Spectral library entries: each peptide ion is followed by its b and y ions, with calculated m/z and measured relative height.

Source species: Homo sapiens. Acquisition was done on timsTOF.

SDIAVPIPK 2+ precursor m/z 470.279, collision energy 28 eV
244.166 [549] [y2+],
316.150 [522] [b3+],
454.302 [953] [y4+],
486.256 [986] [b5+],
553.371 [430] [y5+],
624.408 [999] [y6+],
737.492 [337] [y7+],
793.445 [443] [b8+]

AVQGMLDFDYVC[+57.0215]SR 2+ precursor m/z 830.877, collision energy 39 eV
262.151 [344] [y2+],
299.171 [429] [b3+],
356.193 [264] [b4+],
422.182 [555] [y3+],
487.233 [512] [b5+],
521.250 [219] [y4+],
600.317 [314] [b6+],
684.313 [480] [y5+],
715.344 [328] [b7+],
799.340 [999] [y6+],
862.413 [115] [b8+],
946.409 [332] [y7+],
977.440 [213] [b9+],
1061.436 [404] [y8+],
1140.503 [116] [b10+],
1174.520 [575] [y9+],
1239.571 [324] [b11+],
1305.560 [140] [y10+],
1362.582 [495] [y11+],
1490.640 [90] [y12+]

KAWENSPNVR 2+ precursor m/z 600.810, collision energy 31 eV
274.187 [999] [y2+],
386.219 [534] [b3+],
485.283 [434] [y4+],
515.261 [597] [b4+],
572.315 [333] [y5+],
629.304 [182] [b5+],
686.358 [905] [y6+],
716.336 [377] [b6+],
815.401 [597] [y7+],
927.432 [302] [b8+],
1001.480 [654] [y8+],
1026.500 [220] [b9+],
1072.517 [597] [y9+]

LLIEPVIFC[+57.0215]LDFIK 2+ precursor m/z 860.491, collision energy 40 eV
227.175 [851] [b2+],
340.259 [747] [b3+],
407.265 [860] [y3+],
469.302 [443] [b4+],
522.292 [217] [y4+],
566.355 [886] [b5+],
635.376 [452] [y5+],
665.423 [756] [b6+],
778.507 [313] [b7+],
795.407 [747] [y6+],
925.576 [999] [b8+],
942.475 [565] [y7+],
1055.559 [608] [y8+],
1154.628 [652] [y9+],
1198.690 [469] [b10+],
1251.681 [869] [y10+],
1313.717 [261] [b11+],
1380.723 [513] [y11+],
1493.807 [521] [y12+]

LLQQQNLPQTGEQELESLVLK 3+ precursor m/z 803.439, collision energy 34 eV
260.197 [280] [y2+],
355.234 [60] [b3+],
359.265 [297] [y3+],
401.258 [194] [y7++],
472.349 [64] [y4+],
483.293 [101] [b4+],
529.808 [190] [y9++],
559.381 [231] [y5+],
594.330 [225] [y10++],
611.351 [453] [b5+],
622.840 [142] [y11++],
673.364 [245] [y12++],
688.424 [290] [y6+],
725.394 [264] [b6+],
737.393 [212] [y13++],
785.920 [721] [y14++],
801.508 [295] [y7+],
838.478 [999] [b7+],
842.462 [315] [y15++],
899.483 [231] [y16++],
930.551 [330] [y8+],
935.531 [80] [b8+],
963.513 [175] [y17++],
1027.542 [268] [y18++],
1058.609 [117] [y9+],
1063.589 [130] [b9+],
1091.571 [47] [y19++],
1164.637 [89] [b10+],
1187.652 [132] [y10+],
1221.659 [76] [b11+],
1244.673 [220] [y11+],
1345.721 [86] [y12+],
1350.701 [171] [b12+],
1473.780 [130] [y13+],
1478.760 [142] [b13+],
1570.832 [58] [y14+],
1607.802 [97] [b14+]